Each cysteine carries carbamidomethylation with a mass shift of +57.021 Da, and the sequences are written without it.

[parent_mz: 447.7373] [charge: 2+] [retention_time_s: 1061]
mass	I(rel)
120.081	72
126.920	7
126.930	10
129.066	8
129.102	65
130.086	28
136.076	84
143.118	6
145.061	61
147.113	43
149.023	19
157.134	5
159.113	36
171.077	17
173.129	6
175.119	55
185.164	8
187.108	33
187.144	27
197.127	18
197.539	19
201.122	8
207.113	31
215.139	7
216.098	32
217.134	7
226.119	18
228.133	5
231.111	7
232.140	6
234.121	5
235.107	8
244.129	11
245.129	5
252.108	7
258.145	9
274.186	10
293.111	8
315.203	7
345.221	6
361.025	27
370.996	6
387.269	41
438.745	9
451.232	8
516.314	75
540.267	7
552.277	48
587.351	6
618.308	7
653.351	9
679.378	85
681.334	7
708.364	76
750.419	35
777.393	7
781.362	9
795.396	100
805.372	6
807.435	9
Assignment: SGAYEIVR
Certainty: very high, 99%
Next best: none
Theoretical neutral mass: 893.4607 Da; Precursor mass error: -0.7 ppm; Matched intensity: 35%; Order not fixed by the main ion series: none
Peak labels: 175.119 [y1+], 274.186 [y2+], 387.269 [y3+], 516.314 [y4+], 679.378 [y5+], 750.419 [y6+], 807.435 [y7+], 145.061 [b2+], 216.098 [b3+], 136.076 [Imm-Y]

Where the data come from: Protein cleavage by trypsin. Peptides were fragmented with HCD.